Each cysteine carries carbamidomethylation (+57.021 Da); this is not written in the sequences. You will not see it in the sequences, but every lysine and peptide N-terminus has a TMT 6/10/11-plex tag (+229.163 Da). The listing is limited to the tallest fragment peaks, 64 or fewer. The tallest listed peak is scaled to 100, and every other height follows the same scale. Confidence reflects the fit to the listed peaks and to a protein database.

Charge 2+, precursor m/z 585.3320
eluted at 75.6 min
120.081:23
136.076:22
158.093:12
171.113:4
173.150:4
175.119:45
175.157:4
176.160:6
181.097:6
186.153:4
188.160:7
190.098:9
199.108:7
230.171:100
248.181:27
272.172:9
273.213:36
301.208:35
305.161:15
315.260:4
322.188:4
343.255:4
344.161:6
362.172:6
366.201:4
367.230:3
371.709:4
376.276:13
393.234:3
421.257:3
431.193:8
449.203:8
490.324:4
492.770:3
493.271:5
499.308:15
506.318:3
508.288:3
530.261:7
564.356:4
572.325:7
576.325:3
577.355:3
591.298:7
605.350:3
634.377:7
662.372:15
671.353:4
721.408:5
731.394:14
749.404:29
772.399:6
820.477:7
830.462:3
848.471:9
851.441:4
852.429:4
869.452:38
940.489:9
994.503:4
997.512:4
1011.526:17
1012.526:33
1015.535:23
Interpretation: APTYSVFR - almost certain, 99%
Modifications: only the fixed ones | Calculated monoisotopic mass: 1168.6443 Da | Error: +4.4 ppm | Share of listed intensity explained: 66% | Bond coverage: 7 of 7 | Protein's organism: Mus musculus | Precursor neutral mass: 1168.649 Da | Stretches of unproven order: none
Matched peaks: 175.119 [y1], 322.188 [y2], 421.257 [y3], 508.288 [y4], 671.353 [y5], 772.399 [y6], 869.452 [y7], 301.208 [b1], 499.308 [b3], 662.372 [b4], 749.404 [b5], 848.471 [b6], 158.093 [y1-NH3], 305.161 [y2-NH3], 851.441 [y7-H2O], 852.429 [y7-NH3], 731.394 [b5-H2O], 830.462 [b6-H2O], 273.213 [a1], 634.377 [a4], 721.408 [a5], 820.477 [a6], 576.325 [p-H2O++], 171.113 [int PT-CO], 181.097 [int PT-H2O], 199.108 [int PT], 344.161 [int PTY-H2O], 362.172 [int PTY], 449.203 [int PTYS], 120.081 [F immonium], 136.076 [Y immonium], 230.171 [whole tag]

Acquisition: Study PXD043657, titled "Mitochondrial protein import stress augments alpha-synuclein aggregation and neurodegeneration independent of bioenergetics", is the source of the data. Sample from Mus musculus. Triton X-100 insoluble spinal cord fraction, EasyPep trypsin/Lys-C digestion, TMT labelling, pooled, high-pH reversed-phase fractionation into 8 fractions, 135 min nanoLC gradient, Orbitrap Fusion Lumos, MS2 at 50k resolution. Sample conditions: material: spinal cord, Triton X-100 insoluble fraction; extract: 0.5% Triton X-100 insoluble fraction. Digestion: trypsin. Data were collected on Orbitrap Fusion Lumos.